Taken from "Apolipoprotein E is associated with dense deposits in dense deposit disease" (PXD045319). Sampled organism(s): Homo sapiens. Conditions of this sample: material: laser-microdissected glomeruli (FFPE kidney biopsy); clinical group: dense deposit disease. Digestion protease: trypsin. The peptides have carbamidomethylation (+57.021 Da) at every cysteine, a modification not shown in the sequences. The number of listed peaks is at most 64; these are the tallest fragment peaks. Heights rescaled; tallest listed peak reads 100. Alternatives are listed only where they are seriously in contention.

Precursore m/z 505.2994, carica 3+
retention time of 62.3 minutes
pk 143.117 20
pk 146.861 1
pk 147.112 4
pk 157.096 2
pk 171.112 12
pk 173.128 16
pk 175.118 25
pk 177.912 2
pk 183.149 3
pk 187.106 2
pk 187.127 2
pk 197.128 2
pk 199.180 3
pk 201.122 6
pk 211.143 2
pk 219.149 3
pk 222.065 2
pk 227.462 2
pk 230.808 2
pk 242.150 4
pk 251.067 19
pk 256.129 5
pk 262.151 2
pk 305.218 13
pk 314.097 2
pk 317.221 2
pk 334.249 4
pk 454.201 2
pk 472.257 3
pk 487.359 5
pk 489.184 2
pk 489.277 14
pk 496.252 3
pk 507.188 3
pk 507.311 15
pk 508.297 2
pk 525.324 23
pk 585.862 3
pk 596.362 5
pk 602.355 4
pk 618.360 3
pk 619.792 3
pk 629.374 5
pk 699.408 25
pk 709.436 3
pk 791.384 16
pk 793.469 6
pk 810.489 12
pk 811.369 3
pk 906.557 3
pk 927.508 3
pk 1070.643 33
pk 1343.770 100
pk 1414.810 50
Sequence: VASSVFITLAPPRR
Match confidence: secure
Mods: none | Mass error: -0.8 ppm | Matched intensity: 60% | Cleavages seen: 7 of 13 | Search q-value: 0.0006 | Observed mass: 1512.876 Da | Residues whose order the peaks leave open: S3-V5, F6-I7, T8-L9, P11-R13
Fragment assignments: 143.117 [a2] | 171.112 [b2] | 175.118 [y1] | 187.106 [internal-SV] | 507.311 [y4-H2O] | 508.297 [y4-NH3] | 525.324 [y4] | 596.362 [y5] | 793.469 [y7-NH3] | 810.489 [y7] | 906.557 [y8-NH3] | 1070.643 [y9] | 1343.770 [y12] | 1414.810 [y13]